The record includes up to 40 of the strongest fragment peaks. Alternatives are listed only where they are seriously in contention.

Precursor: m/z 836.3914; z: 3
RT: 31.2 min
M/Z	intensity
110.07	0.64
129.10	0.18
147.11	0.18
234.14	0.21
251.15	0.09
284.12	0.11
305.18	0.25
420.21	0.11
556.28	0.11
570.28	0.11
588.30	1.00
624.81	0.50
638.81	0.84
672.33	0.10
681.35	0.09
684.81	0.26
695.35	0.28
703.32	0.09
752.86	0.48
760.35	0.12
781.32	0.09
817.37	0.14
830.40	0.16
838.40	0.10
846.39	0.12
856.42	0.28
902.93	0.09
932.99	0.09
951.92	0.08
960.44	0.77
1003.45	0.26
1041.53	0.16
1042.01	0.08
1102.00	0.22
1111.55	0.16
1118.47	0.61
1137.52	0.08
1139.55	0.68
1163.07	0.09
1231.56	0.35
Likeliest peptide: LDESRAPSPWHIDWNDPADASK
Match confidence: 0.99
Formula: C110H159N31O37; Calculated mass: 2506.1513 Da; Error: +0.4 ppm; Share of listed intensity explained: 86%; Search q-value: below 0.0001; Protein match: Peptidase M16 domain protein (Amuc_0576, B2UPD6); Location: 1354-1375; Species: Akkermansia muciniphila; Precursor neutral mass: 2506.152 Da
Ion assignments: [(110.07, "H immonium"), (129.10, "y1-H2O"), (147.11, "y1"), (234.14, "y2"), (251.15, "internal HI"), (284.12, "internal DPA"), (305.18, "y3"), (420.21, "y4"), (570.28, "b10++"), (588.30, "y6"), (638.81, "b11++"), (672.33, "b6"), (684.81, "y12++"), (695.35, "b12++"), (703.32, "y7"), (752.86, "b13++"), (760.35, "y20+++"), (817.37, "y8"), (838.40, "b8-H2O"), (856.42, "b8"), (902.93, "b15++"), (951.92, "b16-NH3++"), (960.44, "b16++"), (1003.45, "y9"), (1102.00, "b19++"), (1111.55, "a10"), (1118.47, "y10"), (1137.52, "b20++"), (1139.55, "b10"), (1231.56, "y11")]

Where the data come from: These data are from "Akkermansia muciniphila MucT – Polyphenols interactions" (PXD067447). Organism(s): Akkermansia muciniphila ATCC BAA-835. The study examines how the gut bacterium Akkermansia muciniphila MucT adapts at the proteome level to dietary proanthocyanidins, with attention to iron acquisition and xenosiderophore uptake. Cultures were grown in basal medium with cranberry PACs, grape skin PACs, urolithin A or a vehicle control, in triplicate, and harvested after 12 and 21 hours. Sample details: strain: MucT (ATCC BAA-835); material: cells; medium: basal medium; treatment: vehicle control; time: 21 h. Digested with trypsin. The instrument in this experiment was Orbitrap Exploris 480; ions were fragmented by HCD.